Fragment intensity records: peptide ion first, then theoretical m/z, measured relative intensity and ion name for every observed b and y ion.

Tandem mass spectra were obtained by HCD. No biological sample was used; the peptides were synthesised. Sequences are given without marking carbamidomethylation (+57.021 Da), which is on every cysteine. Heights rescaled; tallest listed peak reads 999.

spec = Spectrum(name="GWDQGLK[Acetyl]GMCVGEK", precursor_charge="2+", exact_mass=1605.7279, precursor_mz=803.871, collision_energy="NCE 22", x=[780.338, 950.443, 1120.549, 333.177, 827.405, 682.321, 624.807, 244.108, 592.276, 1363.634, 1063.527, 1274.566, 359.135, 432.245, 657.299, 1015.467, 147.113, 487.194, 723.316, 1248.608, 1460.630, 276.155, 544.215, 560.778], y=[999, 579, 539, 380, 350, 340, 290, 260, 230, 200, 170, 160, 140, 120, 120, 110, 100, 100, 100, 90, 40, 30, 30, 20], assignment=["y7", "y8", "y10", "y3", "b7", "y12++", "y11++", "b2", "y5", "y12", "y9", "b11", "b3", "y4", "b6", "b9", "y1", "b4", "y6", "y11", "b13", "y2", "b5", "y10++"])

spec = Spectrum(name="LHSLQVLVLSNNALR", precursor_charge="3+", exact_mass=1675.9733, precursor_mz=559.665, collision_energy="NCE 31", x=[674.358, 787.442, 678.393, 791.477, 886.510, 890.546, 579.325, 587.326, 175.119, 396.242, 339.700, 251.150, 394.225, 290.166, 473.283, 999.595, 359.240, 445.777, 288.203], y=[999, 879, 779, 519, 480, 300, 270, 230, 150, 150, 100, 80, 80, 70, 70, 70, 40, 30, 20], assignment=["y6", "y7", "b6", "b7", "y8", "b8", "b5", "y5", "y1", "b7++", "b6++", "b2", "y7++", "b5++", "y4", "y9", "y3", "b8++", "y2"])

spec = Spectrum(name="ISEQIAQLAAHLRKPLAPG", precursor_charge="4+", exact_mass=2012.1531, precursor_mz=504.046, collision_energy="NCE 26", x=[622.385, 686.415, 565.843, 458.225, 721.933, 571.309, 173.092, 634.030, 530.325, 778.475, 201.123, 642.346, 842.504, 770.404, 415.259, 481.625, 562.005, 605.020, 244.129, 494.806, 457.945, 377.565, 454.266, 519.319, 330.166, 614.363, 738.462, 426.277, 582.361, 851.546, 988.605], y=[999, 849, 739, 539, 519, 340, 330, 330, 190, 190, 110, 90, 90, 80, 70, 70, 60, 60, 50, 50, 40, 30, 30, 30, 20, 20, 20, 10, 10, 10, 10], assignment=["y12++", "y13++", "y11++", "b4", "y14++", "b5", "y2", "y18+++", "y10++", "y15++", "b2", "b6", "y16++", "b7", "y12+++", "y14+++", "y16+++", "y17+++", "y3", "y9++", "y13+++", "y11+++", "y5", "y15+++", "b3", "b17+++", "y7", "y8++", "y6", "y8", "y9"])

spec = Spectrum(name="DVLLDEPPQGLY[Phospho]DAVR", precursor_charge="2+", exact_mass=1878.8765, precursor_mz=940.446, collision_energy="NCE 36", x=[598.279, 215.103, 1195.551, 328.187, 1098.498, 873.387, 345.224, 549.753, 175.119, 1439.620, 703.281, 460.251, 816.365, 1324.593, 441.271], y=[999, 859, 839, 529, 519, 420, 410, 350, 260, 150, 130, 60, 40, 40, 30], assignment=["y10++", "b2", "y10", "b3", "y9", "y7", "y3", "y9++", "y1", "y12", "y5", "y4", "y6", "y11", "b4"])

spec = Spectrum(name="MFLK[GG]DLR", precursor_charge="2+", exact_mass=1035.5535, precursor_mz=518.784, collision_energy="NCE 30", x=[758.452, 288.203, 645.368, 905.520, 279.116, 453.264, 379.730, 403.230, 175.119, 392.200, 749.365, 323.188], y=[999, 609, 559, 440, 390, 250, 240, 240, 190, 70, 60, 30], assignment=["y5", "y2", "y4", "y6", "b2", "y6++", "y5++", "y3", "y1", "b3", "b5", "y4++"])

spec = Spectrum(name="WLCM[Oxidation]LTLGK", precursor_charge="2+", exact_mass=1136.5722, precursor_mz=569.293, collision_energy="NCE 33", x=[838.416, 204.134, 951.500, 147.113, 317.218, 418.266, 531.350, 678.385, 300.171, 419.712, 821.368, 460.201, 476.254], y=[999, 519, 509, 390, 290, 290, 240, 210, 170, 80, 70, 60, 60], assignment=["y7", "y2", "y8", "y1", "y3", "y4", "y5", "y6", "b2", "y7++", "b6", "b3", "y8++"])

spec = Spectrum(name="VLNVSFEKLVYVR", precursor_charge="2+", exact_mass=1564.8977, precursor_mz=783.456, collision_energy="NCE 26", x=[677.380, 1140.641, 327.203, 733.922, 1053.609, 777.498, 906.541, 437.251, 649.403, 213.160, 1353.753, 620.358, 426.271, 1239.710, 175.119, 536.319, 570.824, 1129.662, 1030.593, 513.303, 789.414, 274.187, 917.509, 660.372, 1292.725, 1391.793], y=[999, 909, 599, 380, 320, 240, 240, 230, 220, 200, 200, 190, 170, 170, 160, 150, 150, 120, 80, 70, 70, 50, 40, 30, 30, 30], assignment=["y11++", "y9", "b3", "y12++", "y8", "y6", "y7", "y3", "y5", "b2", "y11", "y10++", "b4", "y10", "y1", "y4", "y9++", "b10", "b9", "b5", "b7", "y2", "b8", "b6", "b11", "b12"])

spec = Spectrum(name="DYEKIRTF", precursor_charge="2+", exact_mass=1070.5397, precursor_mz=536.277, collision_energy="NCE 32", x=[793.457, 664.414, 478.764, 423.235, 279.098, 166.086, 267.134, 332.711, 397.232, 403.214, 408.140, 453.738], y=[999, 879, 450, 370, 320, 160, 110, 110, 110, 90, 90, 80], assignment=["y6", "y5", "y7++", "y3", "b2", "y1", "y2", "y5++", "y6++", "b6++", "b3", "b7++"])

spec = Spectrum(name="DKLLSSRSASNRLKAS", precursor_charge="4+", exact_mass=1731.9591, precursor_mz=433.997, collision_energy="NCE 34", x=[632.342, 688.884, 497.286, 459.592, 106.050, 244.129, 588.826, 421.897, 357.213, 543.313, 545.310, 177.087, 305.182, 467.259, 519.634, 557.329, 745.426, 392.886, 400.735, 439.241, 418.266], y=[999, 549, 450, 410, 390, 130, 130, 120, 100, 100, 90, 80, 30, 30, 30, 30, 30, 20, 20, 20, 10], assignment=["y12++", "y13++", "y14+++", "y13+++", "y1", "b2", "y11++", "y12+++", "b3", "b15+++", "y10++", "y2", "y3", "y9++", "b14+++", "b5", "y14++", "y11+++", "b7++", "b12+++", "y4"])